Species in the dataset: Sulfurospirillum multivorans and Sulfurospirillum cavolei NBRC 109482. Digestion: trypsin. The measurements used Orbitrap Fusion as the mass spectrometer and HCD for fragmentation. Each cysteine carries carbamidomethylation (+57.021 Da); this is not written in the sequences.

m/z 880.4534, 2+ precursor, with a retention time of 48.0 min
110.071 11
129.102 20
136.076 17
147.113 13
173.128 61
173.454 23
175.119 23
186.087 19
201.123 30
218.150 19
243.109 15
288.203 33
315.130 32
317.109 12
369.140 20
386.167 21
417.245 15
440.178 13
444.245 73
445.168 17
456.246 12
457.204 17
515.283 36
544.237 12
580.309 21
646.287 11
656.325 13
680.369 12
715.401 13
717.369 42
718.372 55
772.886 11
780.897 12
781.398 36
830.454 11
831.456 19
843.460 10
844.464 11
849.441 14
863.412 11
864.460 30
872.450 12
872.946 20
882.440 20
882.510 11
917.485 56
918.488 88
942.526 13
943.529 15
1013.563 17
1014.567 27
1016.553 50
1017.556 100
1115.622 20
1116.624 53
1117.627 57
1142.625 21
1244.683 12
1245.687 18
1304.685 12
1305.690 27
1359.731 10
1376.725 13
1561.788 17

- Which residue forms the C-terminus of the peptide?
  Arginine, written R.

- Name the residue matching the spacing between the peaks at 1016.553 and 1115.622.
  With a residue mass of 99.068, valine (V) matches the gap of 99.069.

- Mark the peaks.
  {"173.128": "a2", "917.485": "y7", "1016.553": "y8", "717.369": "y5", "288.203": "y2", "201.123": "b2", "175.119": "y1", "580.309": "y4", "1115.622": "y9", "445.168": "internal SDNQ", "457.204": "internal DNQV", "136.076": "immonium Y", "417.245": "y3", "317.109": "internal SDN", "830.454": "y6", "110.071": "immonium H"}

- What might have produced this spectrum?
  SISDNQVVSIHYELR
How sure: very high, 99%
Competing matches: none found

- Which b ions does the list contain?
  b2.